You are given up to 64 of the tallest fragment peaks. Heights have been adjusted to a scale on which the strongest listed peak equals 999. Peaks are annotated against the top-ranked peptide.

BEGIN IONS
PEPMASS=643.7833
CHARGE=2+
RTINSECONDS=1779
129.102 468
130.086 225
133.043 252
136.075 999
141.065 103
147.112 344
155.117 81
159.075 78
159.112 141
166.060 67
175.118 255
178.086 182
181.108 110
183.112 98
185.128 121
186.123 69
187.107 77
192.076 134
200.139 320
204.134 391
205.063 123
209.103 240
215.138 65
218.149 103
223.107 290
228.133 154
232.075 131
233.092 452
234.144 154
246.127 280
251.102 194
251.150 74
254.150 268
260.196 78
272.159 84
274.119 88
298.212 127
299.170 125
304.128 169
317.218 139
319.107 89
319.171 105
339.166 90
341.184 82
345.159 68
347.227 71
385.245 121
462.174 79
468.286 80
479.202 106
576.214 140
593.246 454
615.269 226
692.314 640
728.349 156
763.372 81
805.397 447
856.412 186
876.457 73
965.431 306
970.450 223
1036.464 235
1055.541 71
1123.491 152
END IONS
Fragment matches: Y immonium at 136.075, y6 at 692.314, y5 at 593.246, b2-H2O at 233.092, y7 at 805.397, y8 at 965.431, a2 at 223.107, y1 at 175.118, C(cam) immonium at 133.043, y9 at 1036.464, b2 at 251.102, b3-H2O at 304.128, y10 at 1123.491, y5-NH3 at 576.214, AC[Carbamidomethyl] internal at 232.075, y4 at 479.202, y3 at 319.171, SA-H2O internal at 141.065, SAC[Carbamidomethyl] internal at 319.107, y4-NH3 at 462.174, SA internal at 159.075, AC[Carbamidomethyl]L internal at 345.159
Top candidate: YSAC[Carbamidomethyl]LVNC[Carbamidomethyl]GSR, probability 99%
Formula: C51H83N17O18S2; Theoretical neutral mass: 1285.5543 Da; Bonds covered: 9 of 10; Organism: Proteus mirabilis; Neutral mass: 1285.552 Da

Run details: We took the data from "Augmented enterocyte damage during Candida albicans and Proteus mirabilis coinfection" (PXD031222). Organisms in this study: Candida albicans and Proteus mirabilis HI4320. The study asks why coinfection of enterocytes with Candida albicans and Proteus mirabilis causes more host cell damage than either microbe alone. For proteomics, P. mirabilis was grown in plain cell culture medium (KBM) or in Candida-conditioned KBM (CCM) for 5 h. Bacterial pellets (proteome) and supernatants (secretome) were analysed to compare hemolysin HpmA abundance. Experimental condition: strain: HI4320; medium: KBM cell culture medium; treatment: none (unconditioned medium); time: 5 h. The digesting enzyme was trypsin. Acquisition was done on Q Exactive HF.